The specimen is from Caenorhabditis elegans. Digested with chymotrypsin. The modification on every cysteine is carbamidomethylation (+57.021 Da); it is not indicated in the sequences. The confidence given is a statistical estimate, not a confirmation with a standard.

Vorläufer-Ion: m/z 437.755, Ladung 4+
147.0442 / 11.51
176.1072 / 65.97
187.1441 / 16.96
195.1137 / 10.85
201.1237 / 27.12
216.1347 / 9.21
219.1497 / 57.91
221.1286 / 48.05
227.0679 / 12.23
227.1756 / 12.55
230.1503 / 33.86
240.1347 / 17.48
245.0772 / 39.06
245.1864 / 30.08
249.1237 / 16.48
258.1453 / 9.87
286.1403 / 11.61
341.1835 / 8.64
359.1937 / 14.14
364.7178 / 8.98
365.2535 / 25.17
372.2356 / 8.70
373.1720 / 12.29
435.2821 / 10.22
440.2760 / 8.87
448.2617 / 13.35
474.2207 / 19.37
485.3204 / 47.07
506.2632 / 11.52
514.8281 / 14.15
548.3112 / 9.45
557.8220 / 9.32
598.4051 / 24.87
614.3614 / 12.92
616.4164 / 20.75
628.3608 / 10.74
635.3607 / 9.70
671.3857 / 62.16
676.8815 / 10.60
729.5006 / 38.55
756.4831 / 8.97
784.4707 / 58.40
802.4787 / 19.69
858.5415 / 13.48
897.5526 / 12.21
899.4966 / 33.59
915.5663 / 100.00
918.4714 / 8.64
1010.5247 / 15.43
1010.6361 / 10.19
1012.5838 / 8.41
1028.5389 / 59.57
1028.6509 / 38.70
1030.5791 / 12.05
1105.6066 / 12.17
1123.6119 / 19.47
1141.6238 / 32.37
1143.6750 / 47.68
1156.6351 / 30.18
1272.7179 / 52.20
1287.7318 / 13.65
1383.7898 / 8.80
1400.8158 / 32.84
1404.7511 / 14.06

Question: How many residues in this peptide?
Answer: It contains 15 residues.

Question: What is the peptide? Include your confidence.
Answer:
#1 VFTKEDLGEIRSKLL (prob. 0.99)

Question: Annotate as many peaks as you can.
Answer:
ion	m/z
y2	245.1864
y3++	187.1441
y5	616.4164
y6	729.5006
y6++	365.2535
y7	858.5415
y8	915.5663
y9	1028.6509
y9++	514.8281
y10	1143.6750
y11	1272.7179
y12	1400.8158
y2-H2O	227.1756
y5-H2O	598.4051
y8-H2O	897.5526
y9-H2O	1010.6361
y12-NH3	1383.7898
a2	219.1497
internal DLG	286.1403
internal TKE-H2O	341.1835
internal TKE	359.1937
internal RSK	372.2356
internal KED	373.1720
internal TKED	474.2207
internal IRSK	485.3204
internal FTKE	506.2632